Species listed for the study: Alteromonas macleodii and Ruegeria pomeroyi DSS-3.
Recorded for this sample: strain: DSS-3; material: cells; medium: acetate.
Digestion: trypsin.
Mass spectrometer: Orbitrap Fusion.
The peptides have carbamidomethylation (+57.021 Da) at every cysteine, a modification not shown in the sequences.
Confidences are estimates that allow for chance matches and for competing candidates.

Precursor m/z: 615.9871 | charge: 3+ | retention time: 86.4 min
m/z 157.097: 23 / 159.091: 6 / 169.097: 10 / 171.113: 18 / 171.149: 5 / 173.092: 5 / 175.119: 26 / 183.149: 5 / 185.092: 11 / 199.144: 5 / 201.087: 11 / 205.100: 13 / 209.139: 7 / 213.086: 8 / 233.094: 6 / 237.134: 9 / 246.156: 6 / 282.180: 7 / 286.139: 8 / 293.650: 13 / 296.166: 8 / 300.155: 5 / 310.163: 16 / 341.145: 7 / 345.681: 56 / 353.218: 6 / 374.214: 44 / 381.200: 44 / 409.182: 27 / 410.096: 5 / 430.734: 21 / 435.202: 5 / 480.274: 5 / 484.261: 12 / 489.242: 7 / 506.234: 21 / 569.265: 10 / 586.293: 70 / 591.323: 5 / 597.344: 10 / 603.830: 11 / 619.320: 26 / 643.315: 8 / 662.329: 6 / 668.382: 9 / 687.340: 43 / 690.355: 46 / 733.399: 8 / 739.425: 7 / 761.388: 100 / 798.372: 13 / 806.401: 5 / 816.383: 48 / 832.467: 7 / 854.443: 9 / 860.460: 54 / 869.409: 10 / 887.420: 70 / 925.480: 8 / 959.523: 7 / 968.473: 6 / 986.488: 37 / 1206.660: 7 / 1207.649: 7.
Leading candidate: HVGDPIAAVVAETPDQAR
Chance of being right: 99%
PTMs: none | Molecular formula: C79H128N24O27 | Precursor error: +0.8 ppm | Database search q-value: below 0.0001 | Measured neutral mass: 1844.939 Da
Peak annotations: int VG (157.097); int AV (171.113); int VV-CO (171.149); int AE-CO (173.092); y1+ (175.119); int DP-CO (185.092); int VV (199.144); int AE (201.087); a2+ (209.139); int DP (213.086); b2+ (237.134); y2+ (246.156); int PIA (282.180); y5++ (293.650); int VAE (300.155); b6++ (310.163); int PDQ (341.145); b7++ (345.681); int PIAA (353.218); y3+ (374.214); b8++ (381.200); b4+ (409.182); b9++ (430.734); y4+ (489.242); b5+ (506.234); y5-NH3+ (569.265); y5+ (586.293); a6+ (591.323); b6+ (619.320); y6+ (687.340); b7+ (690.355); a8+ (733.399); b8+ (761.388); y7-H2O+ (798.372); y7+ (816.383); a9+ (832.467); b9+ (860.460); y8-H2O+ (869.409); y8+ (887.420); b10+ (959.523); y9-H2O+ (968.473); y9+ (986.488)